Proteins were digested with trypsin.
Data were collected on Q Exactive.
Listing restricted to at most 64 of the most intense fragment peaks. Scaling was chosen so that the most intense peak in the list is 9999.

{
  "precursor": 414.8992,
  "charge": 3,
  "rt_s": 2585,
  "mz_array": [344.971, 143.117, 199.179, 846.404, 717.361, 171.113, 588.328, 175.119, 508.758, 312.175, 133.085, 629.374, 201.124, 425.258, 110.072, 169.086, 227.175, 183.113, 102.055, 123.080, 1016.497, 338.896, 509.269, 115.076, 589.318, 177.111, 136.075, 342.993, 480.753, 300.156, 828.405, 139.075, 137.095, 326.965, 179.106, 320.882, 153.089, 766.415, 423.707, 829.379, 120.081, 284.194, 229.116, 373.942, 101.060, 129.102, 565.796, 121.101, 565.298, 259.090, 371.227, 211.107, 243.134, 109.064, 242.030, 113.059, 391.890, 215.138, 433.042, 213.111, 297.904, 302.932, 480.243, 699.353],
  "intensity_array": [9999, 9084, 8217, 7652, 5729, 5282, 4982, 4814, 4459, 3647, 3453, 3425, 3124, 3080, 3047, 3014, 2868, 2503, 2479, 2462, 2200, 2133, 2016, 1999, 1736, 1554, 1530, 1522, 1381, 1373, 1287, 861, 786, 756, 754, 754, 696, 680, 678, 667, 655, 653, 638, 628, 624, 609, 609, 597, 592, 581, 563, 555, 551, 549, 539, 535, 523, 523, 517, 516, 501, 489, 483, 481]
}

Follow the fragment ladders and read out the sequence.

Precursor neutral mass is 1241.676 Da (m/z 414.8992, charge state 3+).

y ions, from the C-terminus, starting at water plus a proton (19.018):
y1 175.119: +156.101 = R
y2 312.175: +137.056 = H
y3 425.258: +113.083 = L/I
y4 588.328: +163.070 = Y
y5 717.361: +129.033 = E
y6 846.404: +129.043 = E
y8 1016.497: +170.093 = possibly A + V, or G + L/I (order not shown)
Beyond the last y ion, up to the whole peptide (MH+): 226.19 = maybe L/I + L/I

b series from the N-terminal end, starting value H+ (1.007):
b2 227.175: +226.168 = maybe L/I + L/I
b3 284.194: +57.019 = G

Between the cleavages of b 284.194 and y 846.404, by the precursor mass: 113.09 = L/I

That gives (226.168 Da)GLEEYLHR; these steps do not settle the rest. Any L could be I.

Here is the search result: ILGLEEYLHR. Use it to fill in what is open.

226.168 = IL (calculated 226.168)
Total: 1241.677 Da calculated, 1241.676 Da from the precursor.

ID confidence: 99%
Matched peaks:
| m/z | ion |
|---|---|
| 102.055 | Imm-E |
| 110.072 | Imm-H |
| 136.075 | Imm-Y |
| 143.117 | internal LG-CO |
| 171.113 | internal LG |
| 175.119 | y1 |
| 199.179 | a2 |
| 215.138 | internal LE-CO |
| 227.175 | b2 |
| 243.134 | internal LE |
| 259.090 | internal EE |
| 284.194 | b3 |
| 312.175 | y2 |
| 423.707 | y6²⁺ |
| 425.258 | y3 |
| 480.243 | y7²⁺ |
| 508.758 | y8²⁺ |
| 565.298 | y9²⁺ |
| 565.796 | y9²⁺ isotope |
| 588.328 | y4 |
| 699.353 | y5-H2O |
| 717.361 | y5 |
| 828.405 | y6-H2O |
| 829.379 | y6-NH3 |
| 846.404 | y6 |
| 1016.497 | y8 |